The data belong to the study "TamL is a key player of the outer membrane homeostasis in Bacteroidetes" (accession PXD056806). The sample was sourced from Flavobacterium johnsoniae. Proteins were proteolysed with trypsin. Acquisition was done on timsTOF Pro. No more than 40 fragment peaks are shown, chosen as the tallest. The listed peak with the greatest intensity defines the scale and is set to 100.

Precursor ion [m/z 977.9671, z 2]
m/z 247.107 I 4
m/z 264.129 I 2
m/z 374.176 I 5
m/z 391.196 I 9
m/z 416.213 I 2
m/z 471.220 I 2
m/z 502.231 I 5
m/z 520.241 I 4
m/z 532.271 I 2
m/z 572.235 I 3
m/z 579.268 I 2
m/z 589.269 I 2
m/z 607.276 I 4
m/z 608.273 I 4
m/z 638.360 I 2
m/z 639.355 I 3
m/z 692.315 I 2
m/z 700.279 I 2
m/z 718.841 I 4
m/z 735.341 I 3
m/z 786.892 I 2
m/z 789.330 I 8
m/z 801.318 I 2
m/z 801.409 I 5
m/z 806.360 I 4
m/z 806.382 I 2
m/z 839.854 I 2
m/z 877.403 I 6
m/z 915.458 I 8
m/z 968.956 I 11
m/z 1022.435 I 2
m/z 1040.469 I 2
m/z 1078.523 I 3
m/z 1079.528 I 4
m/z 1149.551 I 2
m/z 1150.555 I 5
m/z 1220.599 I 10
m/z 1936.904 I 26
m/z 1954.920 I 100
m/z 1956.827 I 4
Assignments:
m/z 638.360: y5
m/z 801.409: y6 +Y
m/z 915.458: y7 +N
m/z 1078.523: y8 +Y
m/z 1149.551: y9 +A
m/z 1220.599: y10 +A
m/z 391.196: b3 +QYV
m/z 520.241: b4 +E
m/z 607.276: b5 +S
m/z 735.341: b6 +Q
m/z 806.360: b7 +A
m/z 877.403: b8 +A
m/z 1040.469: b9 +Y
m/z 374.176: b3-17
m/z 502.231: b4-18
m/z 589.269: b5-18
m/z 789.330: b7-17
m/z 968.956: parent-18^2
m/z 1954.920: parent
m/z 1079.528: y8 isotope
Likeliest peptide: QYVESQAAYNYYNTLK
Match confidence: 99%
Modified residues: none; Elemental formula: C89H127N21O29; Monoisotopic mass: 1953.9109 Da; Mass error: +4.5 ppm; Backbone bonds with an ion: 9 of 15; From protein: Hypothetical lipoprotein (Fjoh_1436, A5FJZ6); Protein's organism: Flavobacterium johnsoniae; Precursor neutral mass: 1953.920 Da; Residues whose order the peaks leave open: Q1-V3, Y12-K16